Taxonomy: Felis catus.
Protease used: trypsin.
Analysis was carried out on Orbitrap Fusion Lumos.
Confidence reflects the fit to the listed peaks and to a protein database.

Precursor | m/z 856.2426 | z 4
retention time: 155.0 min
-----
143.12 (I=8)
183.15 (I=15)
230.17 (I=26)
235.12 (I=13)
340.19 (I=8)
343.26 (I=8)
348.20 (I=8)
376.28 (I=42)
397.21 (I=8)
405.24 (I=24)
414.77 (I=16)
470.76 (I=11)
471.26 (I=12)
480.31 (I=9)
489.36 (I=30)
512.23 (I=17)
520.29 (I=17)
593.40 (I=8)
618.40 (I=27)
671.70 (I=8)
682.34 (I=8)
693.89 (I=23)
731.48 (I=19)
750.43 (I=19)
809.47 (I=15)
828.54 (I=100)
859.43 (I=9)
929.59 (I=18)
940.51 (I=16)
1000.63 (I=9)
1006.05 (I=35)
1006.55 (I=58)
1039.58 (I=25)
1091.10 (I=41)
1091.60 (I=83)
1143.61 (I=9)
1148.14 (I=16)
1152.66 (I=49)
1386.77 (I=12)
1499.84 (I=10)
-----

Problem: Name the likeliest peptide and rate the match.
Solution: (+229.16)-LHITDMVLPHLPGLEDLGIQATPLELK(+229.16) - 99%

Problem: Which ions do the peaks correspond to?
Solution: y1 = 376.28, y2 = 489.36, y3 = 618.40, y4 = 731.48, y5 = 828.54, y5^2 = 414.77, y6 = 929.59, y7 = 1000.63, b1 = 343.26, b2 = 480.31, b3 = 593.40, b5 = 809.47, b5^2 = 405.24, b6 = 940.51, b6^2 = 470.76, b7 = 1039.58, b7^2 = 520.29, b8 = 1152.66, b10 = 1386.77, b10^2 = 693.89, b11 = 1499.84, b11^2 = 750.43, b16^2 = 1006.05, b18^2 = 1091.10, int(PH) = 235.12, int(PLE) = 340.19, int(LPH) = 348.20, int(PGLE) = 397.21, int(PGLED) = 512.23, intact tag = 230.17, b6^2 isotope = 471.26, b16^2 isotope = 1006.55, b18^2 isotope = 1091.60

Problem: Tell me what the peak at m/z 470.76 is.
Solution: m/z 470.76 corresponds to b6^2, i.e. the first 6 residues (LHITDM), charge 2+.

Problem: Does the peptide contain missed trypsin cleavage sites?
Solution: None were missed.

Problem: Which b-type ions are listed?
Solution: b1, b2, b3, b5, b6, b7, b8, b10, b11, b16 and b18.